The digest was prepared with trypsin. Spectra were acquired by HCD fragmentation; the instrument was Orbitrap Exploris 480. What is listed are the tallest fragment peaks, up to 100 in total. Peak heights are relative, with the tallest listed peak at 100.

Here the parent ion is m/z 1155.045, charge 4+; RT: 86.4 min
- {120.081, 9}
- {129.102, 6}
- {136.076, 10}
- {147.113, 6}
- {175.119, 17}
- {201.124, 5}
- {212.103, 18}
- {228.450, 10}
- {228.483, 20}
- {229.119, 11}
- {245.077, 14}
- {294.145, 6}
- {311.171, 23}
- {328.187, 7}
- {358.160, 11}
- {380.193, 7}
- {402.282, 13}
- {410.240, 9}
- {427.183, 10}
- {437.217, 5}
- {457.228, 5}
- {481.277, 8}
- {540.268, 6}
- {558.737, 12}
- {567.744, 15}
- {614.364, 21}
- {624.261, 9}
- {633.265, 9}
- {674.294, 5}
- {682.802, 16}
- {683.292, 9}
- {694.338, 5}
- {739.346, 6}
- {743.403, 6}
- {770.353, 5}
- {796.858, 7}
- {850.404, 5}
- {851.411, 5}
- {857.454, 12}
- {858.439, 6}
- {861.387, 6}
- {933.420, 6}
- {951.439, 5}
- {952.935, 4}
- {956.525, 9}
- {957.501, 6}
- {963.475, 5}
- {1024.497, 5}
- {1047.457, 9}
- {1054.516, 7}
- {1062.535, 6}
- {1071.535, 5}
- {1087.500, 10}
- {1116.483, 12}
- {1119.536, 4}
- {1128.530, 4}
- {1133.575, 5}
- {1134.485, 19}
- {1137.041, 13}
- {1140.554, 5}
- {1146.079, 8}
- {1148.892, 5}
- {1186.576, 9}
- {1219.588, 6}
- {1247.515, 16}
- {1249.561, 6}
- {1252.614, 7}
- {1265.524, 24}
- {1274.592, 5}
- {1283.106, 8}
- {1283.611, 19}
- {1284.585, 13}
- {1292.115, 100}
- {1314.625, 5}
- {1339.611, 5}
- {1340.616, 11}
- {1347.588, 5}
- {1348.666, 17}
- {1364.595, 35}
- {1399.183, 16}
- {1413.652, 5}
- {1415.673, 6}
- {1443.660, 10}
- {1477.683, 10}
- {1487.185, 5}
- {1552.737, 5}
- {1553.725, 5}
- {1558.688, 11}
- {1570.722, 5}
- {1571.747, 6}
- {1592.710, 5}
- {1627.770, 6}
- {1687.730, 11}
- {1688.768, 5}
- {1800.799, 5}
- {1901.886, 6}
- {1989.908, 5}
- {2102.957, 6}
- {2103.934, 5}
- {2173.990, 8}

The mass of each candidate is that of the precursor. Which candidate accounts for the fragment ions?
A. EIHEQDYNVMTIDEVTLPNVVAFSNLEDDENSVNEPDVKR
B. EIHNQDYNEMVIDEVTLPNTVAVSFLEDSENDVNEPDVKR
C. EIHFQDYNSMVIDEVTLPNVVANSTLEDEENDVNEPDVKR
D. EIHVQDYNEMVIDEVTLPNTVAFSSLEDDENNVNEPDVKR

C
b and y ions matched in the spectrum: 7 for A, 9 for B, 38 for C and 7 for D.

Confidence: 98%
Peak assignments:
imm. F	120.08
imm. Y	136.08
y1	175.12
int VT	201.12
int PN	212.10
int ID	229.12
int DE	245.08
int PNV	311.17
int VID	328.19
int IDE	358.16
b3	380.19
y3	402.28
int PNVV	410.24
int VIDE	457.23
int PNVVA	481.28
b9-H2O(2+)	558.74
b9(2+)	567.74
y5	614.36
b10-H2O(2+)	624.26
b10(2+)	633.27
b11-NH3(2+)	674.29
b11(2+)	682.80
b12(2+)	739.35
y6	743.40
b6	770.35
b13(2+)	796.86
y7	857.45
b14(2+)	861.39
b7	933.42
y16(2+)	951.44
b16-NH3(2+)	952.94
y8	956.53
b8	1047.46
y9-NH3	1054.52
y9	1071.54
y19(2+)	1087.50
b9-H2O	1116.48
y20-NH3(2+)	1128.53
b9	1134.49
y20(2+)	1137.04
y21(2+)	1186.58
b10-H2O	1247.52
b10	1265.52
y23-H2O(2+)	1283.11
y23-NH3(2+)	1283.61
y23(2+)	1292.12
y11	1314.63
b11-NH3	1347.59
y24(2+)	1348.67
b11	1364.60
y25(2+)	1399.18
y12	1443.66
b12	1477.68
y13	1558.69
y28(2+)	1570.72
b13	1592.71
y14	1687.73
y15	1800.80
y16	1901.89
y18	2102.96
y19	2173.99